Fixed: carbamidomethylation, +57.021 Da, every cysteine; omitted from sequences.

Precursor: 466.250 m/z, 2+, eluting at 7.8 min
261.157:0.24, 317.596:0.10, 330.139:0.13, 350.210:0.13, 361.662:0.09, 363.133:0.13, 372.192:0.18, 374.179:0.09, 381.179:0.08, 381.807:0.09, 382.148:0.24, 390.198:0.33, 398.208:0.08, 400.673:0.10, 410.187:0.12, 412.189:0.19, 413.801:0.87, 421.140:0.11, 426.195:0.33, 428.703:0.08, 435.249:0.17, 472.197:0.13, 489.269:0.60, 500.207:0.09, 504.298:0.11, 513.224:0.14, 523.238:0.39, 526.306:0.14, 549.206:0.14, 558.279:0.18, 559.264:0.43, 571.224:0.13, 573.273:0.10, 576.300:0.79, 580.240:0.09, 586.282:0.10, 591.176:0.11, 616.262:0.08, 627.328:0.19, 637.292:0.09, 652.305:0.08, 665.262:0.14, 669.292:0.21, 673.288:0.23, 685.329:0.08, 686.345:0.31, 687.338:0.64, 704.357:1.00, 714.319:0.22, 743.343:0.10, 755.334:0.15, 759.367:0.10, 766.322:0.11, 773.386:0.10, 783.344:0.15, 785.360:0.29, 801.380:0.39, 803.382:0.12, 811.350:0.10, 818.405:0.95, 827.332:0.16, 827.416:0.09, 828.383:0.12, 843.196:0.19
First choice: INQSVENK [0.99]
PTMs: none
Bond coverage: 6 of 7
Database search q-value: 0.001
Residues whose order the peaks leave open: N7-K8
Matched peaks: 261.16: y2; 390.20: y3; 489.27: y4; 576.30: y5; 704.36: y6; 818.41: y7; 372.19: y3-18; 686.35: y6-18; 687.34: y6-17; 801.38: y7-17; 426.20: b4-17; 330.14: internal NQS

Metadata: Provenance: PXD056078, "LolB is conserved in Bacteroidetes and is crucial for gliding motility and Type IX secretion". The sample was taken from Flavobacterium johnsoniae. enzyme=trypsin. Spectra from timsTOF Pro.